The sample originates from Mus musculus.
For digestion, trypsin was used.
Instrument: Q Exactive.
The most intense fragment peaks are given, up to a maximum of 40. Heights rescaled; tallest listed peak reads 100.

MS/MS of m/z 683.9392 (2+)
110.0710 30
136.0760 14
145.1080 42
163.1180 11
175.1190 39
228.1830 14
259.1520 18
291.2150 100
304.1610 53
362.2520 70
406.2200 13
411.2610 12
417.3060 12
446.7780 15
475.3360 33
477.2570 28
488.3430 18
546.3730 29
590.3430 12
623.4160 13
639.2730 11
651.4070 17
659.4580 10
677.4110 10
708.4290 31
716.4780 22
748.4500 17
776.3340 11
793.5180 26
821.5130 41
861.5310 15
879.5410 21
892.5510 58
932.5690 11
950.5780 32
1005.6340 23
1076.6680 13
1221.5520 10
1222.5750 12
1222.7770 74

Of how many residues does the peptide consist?
Residue count: 9.

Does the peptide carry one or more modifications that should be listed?
Yes, record an iTRAQ 4-plex tag on the N-terminus, an iTRAQ 4-plex tag on K1 and an iTRAQ 4-plex tag on K9.

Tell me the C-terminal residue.
K, that is, lysine.

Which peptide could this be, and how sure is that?
[+144.1021]-K[+144.1021]AYGLALAK[+144.1021] [0.99]

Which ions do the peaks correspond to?
imm Y at 136.0760, intact tag at 145.1080, y_1 at 291.2150, y_2 at 362.2520, b_5(2+) at 411.2610, b_1 at 417.3060, b_6(2+) at 446.7780, y_3 at 475.3360, b_2 at 488.3430, y_4 at 546.3730, a_3 at 623.4160, b_3 at 651.4070, y_5 at 659.4580, b_4 at 708.4290, y_6 at 716.4780, a_5 at 793.5180, b_5 at 821.5130, y_7 at 879.5410, b_6 at 892.5510, y_8 at 950.5780, b_7 at 1005.6340, b_8 at 1076.6680

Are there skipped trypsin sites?
Count: 1. Location: after K1.

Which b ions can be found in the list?
b1, b2, b3, b4, b5, b6, b7 and b8.

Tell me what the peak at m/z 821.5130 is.
The ion b_5 accounts for m/z 821.5130: the first 5 residues (KAYGL), charge 1+.

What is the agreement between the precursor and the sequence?
Error in ppm: -5.2 (calculated m/z 683.9427).